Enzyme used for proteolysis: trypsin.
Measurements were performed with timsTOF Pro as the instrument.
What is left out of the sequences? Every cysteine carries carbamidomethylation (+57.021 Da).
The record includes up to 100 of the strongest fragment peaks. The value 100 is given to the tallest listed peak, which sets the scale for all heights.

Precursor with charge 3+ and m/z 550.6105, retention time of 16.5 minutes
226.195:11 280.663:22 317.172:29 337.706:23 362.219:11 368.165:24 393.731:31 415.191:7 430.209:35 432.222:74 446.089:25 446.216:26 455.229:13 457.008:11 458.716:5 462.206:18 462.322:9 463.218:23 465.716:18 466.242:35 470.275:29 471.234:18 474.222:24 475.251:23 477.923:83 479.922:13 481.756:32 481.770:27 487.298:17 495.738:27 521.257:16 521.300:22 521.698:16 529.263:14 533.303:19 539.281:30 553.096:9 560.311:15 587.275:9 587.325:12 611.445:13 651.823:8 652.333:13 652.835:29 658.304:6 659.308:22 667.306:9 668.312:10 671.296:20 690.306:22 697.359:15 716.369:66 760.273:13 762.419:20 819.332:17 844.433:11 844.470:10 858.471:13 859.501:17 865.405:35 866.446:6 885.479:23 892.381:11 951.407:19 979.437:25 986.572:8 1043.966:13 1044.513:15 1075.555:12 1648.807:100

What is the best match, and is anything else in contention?
SMKDIDGETLKQER
Match probability: 99%

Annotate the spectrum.
y4++ 280.663, y3-NH3+ 415.191, y3+ 432.222, b4+ 462.206, y12+++ 477.923, y9-H2O++ 529.263, y4+ 560.311, y11++ 652.333, b6+ 690.306, y12++ 716.369, y7-H2O+ 885.479, y9+ 1075.555